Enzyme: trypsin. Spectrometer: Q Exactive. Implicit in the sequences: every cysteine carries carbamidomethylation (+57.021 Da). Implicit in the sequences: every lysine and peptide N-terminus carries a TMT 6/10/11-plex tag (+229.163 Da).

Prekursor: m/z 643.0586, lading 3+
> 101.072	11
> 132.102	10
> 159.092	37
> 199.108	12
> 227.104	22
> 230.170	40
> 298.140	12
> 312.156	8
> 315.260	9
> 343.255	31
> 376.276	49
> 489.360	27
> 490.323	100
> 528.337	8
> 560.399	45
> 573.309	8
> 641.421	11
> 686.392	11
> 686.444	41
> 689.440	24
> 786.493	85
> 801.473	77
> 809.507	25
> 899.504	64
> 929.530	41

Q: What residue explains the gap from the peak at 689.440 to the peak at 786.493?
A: Peak-to-peak difference 97.053; matches proline (P), residue mass 97.053.

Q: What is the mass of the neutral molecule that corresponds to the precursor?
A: Neutral mass = 3 × (m/z − 1.00728) = 1926.154 Da.

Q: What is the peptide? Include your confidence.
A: IFPVDQLVPEAIK
Probability correct: 0.99
Could also be: -

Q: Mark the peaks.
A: imm Q 101.072, internal PE-CO 199.108, internal PE 227.104, cleaved tag 230.170, internal PEA 298.140, internal PVD 312.156, a1 315.260, b1 343.255, y1 376.276, y2 489.360, b2 490.323, y3 560.399, b4 686.444, y4 689.440, y5 786.493, b5 801.473, b6 929.530

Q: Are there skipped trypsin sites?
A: Count: 0.

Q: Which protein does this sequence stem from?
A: Enoyl-CoA hydratase, mitochondrial (echs1, Q7ZZ04), residues 213 to 225.

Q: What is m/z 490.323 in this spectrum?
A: The ion at m/z 490.323 is b2, corresponding to the first 2 residues (IF), charge 1+.